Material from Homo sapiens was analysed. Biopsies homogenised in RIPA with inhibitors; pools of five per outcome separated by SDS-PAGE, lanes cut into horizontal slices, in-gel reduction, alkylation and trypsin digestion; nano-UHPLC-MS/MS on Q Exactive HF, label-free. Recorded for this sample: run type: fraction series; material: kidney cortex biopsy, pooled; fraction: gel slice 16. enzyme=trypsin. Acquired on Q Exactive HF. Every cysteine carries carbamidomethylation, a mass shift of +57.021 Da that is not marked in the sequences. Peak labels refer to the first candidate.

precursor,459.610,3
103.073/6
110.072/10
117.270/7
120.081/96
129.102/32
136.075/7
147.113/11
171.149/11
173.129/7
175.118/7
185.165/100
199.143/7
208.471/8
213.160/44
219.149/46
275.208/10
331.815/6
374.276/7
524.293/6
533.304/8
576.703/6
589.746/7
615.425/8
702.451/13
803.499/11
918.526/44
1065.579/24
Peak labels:
147.113,y1 +K
275.208,y2 +K
374.276,y3 +V
615.425,y5 +LQ
702.451,y6 +S
803.499,y7 +T
918.526,y8 +D
533.304,y9++ +F
213.160,b2 +LV
129.102,y1-H2O
524.293,y9-H2O++
185.165,a2
171.149,VV-CO internal
199.143,VV internal
120.081,imm. F
Top candidate: LVVFDTSLQVKK
Probability: 0.99
Also possible: none close
PTMs: none | Monoisotopic mass: 1375.8075 Da | Bond coverage: 9 of 11 | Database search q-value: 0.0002 | Taxon: Homo sapiens